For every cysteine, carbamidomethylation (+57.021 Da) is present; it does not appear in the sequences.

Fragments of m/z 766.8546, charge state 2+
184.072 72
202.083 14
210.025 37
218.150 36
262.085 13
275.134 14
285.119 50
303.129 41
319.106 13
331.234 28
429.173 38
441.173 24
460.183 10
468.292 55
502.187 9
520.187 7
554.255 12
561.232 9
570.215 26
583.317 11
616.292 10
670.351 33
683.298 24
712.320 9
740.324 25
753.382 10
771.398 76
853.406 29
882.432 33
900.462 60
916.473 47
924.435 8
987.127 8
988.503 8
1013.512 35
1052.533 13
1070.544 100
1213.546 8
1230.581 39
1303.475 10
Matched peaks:
218.150 y2 +AK
331.234 y3 +I
468.292 y4 +H
583.317 y5 +D
670.351 y6 +S
771.398 y7 +T
1070.544 y10 +GLE
1230.581 y11 +C
202.083 b2 +[+43.0058]-SA
303.129 b3 +T
520.187 b5 +CG
753.382 y7-H2O
882.432 y8-H2O
1052.533 y10-H2O
1213.546 y11-NH3
184.072 b2-H2O
285.119 b3-H2O
275.134 a3
262.085 int TC
319.106 int TCG
441.173 int TSDH
460.183 int CGLE
Peptide: [+43.0058]-SATCGLETSDHIAK - 0.90
Monoisotopic mass: 1531.6937 Da; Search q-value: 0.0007; Protein match: Leucine-rich repeat-containing protein DDB_G0290503 isoform X1 (LOC106569441, A0ABM3CUI0); Position in protein: 127-140; Residues the ladder does not order: S1-A2, L6-E7, A13-K14

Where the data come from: Species: Salmo salar. Atlantic salmon were fed a fishmeal control diet or diets with soybean meal and/or Candida utilis yeast to study distal intestine responses and plasma proteome changes. Plasma from four fish per diet (fishmeal, soybean meal, soybean meal plus 200 g/kg C. utilis, fishmeal plus 200 g/kg C. utilis) was sampled after 30 days of feeding and analysed by label-free proteomics. Recorded for this sample: material: blood plasma. Protease for the digest: trypsin. Which instrument? Q Exactive.